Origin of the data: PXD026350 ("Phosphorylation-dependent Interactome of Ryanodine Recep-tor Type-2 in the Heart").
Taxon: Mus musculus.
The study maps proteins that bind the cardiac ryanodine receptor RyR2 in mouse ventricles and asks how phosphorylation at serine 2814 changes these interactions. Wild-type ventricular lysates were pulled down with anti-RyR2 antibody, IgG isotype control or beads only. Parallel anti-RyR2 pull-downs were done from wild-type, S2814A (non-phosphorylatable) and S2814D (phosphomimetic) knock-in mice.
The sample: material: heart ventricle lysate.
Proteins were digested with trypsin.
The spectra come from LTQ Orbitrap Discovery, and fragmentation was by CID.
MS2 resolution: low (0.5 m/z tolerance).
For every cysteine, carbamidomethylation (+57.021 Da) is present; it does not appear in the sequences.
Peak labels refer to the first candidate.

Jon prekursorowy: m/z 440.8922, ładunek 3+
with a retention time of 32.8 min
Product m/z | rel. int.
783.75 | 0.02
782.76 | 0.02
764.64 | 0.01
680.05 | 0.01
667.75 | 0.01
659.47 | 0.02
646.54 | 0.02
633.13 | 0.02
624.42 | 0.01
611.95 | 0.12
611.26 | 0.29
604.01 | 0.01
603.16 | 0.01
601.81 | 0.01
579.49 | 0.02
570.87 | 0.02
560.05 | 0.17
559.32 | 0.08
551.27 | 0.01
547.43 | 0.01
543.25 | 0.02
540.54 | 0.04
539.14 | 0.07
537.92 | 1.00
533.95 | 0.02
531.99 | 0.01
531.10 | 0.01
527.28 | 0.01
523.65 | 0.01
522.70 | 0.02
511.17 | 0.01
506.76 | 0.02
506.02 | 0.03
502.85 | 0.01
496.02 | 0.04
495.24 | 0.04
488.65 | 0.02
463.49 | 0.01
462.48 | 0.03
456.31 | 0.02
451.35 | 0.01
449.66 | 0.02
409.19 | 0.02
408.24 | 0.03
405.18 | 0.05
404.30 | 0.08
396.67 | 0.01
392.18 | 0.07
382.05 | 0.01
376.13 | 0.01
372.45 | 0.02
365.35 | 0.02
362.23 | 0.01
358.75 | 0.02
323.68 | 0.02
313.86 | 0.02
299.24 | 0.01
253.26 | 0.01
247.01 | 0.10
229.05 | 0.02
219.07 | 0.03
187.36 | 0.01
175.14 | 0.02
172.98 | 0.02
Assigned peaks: 175.14 -> y1+ +R, 456.31 -> y7++, 537.92 -> y8++ +Y, 611.26 -> y9++ +F, 247.01 -> b2+ +VF, 219.07 -> a2+
Likeliest peptide: VFYQHPNLM(ox)R
Probability correct: 99%
Mass error: +7.8 ppm; Bonds covered: 4 of 9; Observed mass: 1319.655 Da; Order taken from the database: Q4-M9